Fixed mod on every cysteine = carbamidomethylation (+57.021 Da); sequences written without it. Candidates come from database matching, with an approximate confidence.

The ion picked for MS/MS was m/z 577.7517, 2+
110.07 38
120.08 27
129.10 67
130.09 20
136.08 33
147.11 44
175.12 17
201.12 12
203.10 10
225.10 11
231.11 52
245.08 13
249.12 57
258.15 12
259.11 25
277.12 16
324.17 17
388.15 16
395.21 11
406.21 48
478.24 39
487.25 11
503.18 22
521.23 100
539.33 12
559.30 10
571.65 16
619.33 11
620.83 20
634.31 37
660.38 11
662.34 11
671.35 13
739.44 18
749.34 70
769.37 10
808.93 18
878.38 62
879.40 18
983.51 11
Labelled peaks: 120.08 = imm. F | 175.12 = y1 | 245.08 = int. ED | 249.12 = a2 | 259.11 = b2-H2O | 277.12 = b2 | 388.15 = b3-H2O | 406.21 = y4 | 503.18 = b4-H2O | 521.23 = y5 | 634.31 = y6 | 749.34 = y7 | 878.38 = y8
Call: EFEDIDSSGR
Confidence: firm, 99%
Modified residues: none | Chemical formula: C47H71N13O21 | Precursor error: +0.1 ppm | Bond coverage: 6 of 9 | Protein match: Tyrosine-protein phosphatase non-receptor type (PTPN2, A0A2U9AZS4) | Location: 4-13 | Species: Scophthalmus maximus | Stretches of unproven order: E1-F2, S7-G9

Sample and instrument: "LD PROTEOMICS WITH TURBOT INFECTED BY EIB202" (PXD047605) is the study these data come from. The sample originates from Scophthalmus maximus. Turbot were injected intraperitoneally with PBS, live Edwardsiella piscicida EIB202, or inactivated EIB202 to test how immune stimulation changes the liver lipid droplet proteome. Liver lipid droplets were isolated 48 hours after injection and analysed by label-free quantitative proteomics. The sample: material: liver lipid droplets; time: 48 hours post-injection; treatment: PBS injection (control). For digestion, trypsin was used. Mass spectrometer: Q Exactive HF. Fragmentation method: HCD.